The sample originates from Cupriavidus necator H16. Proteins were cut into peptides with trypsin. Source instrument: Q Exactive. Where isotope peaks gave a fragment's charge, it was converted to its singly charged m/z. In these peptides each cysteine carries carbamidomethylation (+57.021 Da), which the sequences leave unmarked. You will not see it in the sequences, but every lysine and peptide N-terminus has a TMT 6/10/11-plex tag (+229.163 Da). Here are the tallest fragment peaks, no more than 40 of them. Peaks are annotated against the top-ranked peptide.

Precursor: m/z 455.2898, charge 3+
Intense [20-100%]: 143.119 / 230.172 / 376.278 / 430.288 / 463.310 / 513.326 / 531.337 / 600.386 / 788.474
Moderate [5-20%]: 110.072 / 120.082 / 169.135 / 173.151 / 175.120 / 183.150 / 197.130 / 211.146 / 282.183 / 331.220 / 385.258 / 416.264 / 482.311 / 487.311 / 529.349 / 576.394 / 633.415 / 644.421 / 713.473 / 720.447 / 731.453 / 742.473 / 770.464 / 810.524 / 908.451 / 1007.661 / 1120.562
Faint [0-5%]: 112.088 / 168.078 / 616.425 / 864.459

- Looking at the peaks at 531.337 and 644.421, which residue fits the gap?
  The spacing comes out at 113.084. That corresponds to leucine or isoleucine (L/I), residue mass 113.084.

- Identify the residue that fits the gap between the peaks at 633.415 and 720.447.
  Difference 87.032, in line with serine (S) (residue mass 87.032).

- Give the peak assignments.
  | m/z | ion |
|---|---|
| 376.278 | y(1) |
| 463.310 | y(2) |
| 576.394 | y(3) |
| 633.415 | y(4) |
| 720.447 | y(5) |
| 331.220 | b(1) |
| 430.288 | b(2) |
| 531.337 | b(3) |
| 644.421 | b(4) |
| 731.453 | b(5) |
| 788.474 | b(6) |
| 513.326 | b(3)-H2O |
| 770.464 | b(6)-H2O |
| 616.425 | a(4) |
| 230.172 | whole tag |

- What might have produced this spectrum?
  TVTLSGISK
Estimated confidence: 99%

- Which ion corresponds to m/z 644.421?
  m/z 644.421 is b(4): the first 4 residues (TVTL), charge 1+.

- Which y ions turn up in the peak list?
  y1, y2, y3, y4 and y5.

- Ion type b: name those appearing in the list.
  b1, b2, b3, b4, b5 and b6.

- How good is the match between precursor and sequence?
  The computed m/z is 455.2902; the error is therefore -0.9 ppm.